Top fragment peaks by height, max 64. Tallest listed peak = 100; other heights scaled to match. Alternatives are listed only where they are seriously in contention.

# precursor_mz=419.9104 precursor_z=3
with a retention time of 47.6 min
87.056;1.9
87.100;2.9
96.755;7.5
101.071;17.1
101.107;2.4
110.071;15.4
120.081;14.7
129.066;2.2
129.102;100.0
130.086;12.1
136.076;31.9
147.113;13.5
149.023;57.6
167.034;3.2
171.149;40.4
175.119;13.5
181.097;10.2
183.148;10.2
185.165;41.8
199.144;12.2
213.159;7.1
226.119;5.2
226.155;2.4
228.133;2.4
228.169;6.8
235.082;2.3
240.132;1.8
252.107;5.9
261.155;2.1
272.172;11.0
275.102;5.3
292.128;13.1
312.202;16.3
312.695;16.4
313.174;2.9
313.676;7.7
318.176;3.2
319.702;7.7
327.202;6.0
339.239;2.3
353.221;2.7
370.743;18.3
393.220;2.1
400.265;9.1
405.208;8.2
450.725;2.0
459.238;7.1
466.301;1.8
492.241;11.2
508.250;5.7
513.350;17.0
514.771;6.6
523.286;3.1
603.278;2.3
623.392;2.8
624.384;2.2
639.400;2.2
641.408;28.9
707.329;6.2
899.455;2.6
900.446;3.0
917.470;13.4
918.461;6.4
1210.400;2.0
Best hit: LVKPLSQSSGNK
Confidence: 99%
Runners-up: none
Mods: none
Elemental formula: C54H96N16O18
Monoisotopic mass: 1256.7089 Da
Mass error: +0.4 ppm
Explained intensity: 38%
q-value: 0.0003
Source protein: SH3 domain-containing protein (TRIADDRAFT_55897, B3RW62)
Protein positions: 467-478
Peak annotations: y1-H2O (129.102); a2 (185.165); imm Q (101.071); y1 (147.113); y9 (917.470); y1-NH3 (130.086); y5 (492.241); y4 (405.208); b2 (213.159); y9++ (459.238); y10-NH3++ (514.771); y7 (707.329); y3 (318.176); y10++ (523.286); y9-NH3 (900.446); y9-H2O (899.455); imm K (101.107); y6-NH3 (603.278); int(KPL) (339.239); y2 (261.155); y9-NH3++ (450.725); imm N (87.056)

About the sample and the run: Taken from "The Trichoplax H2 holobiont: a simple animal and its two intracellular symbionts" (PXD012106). The biological source of the sample is Trichoplax sp. H2. Conditions of this sample: material: whole animals. The proteins underwent trypsin digestion. Setup: Q Exactive, HCD.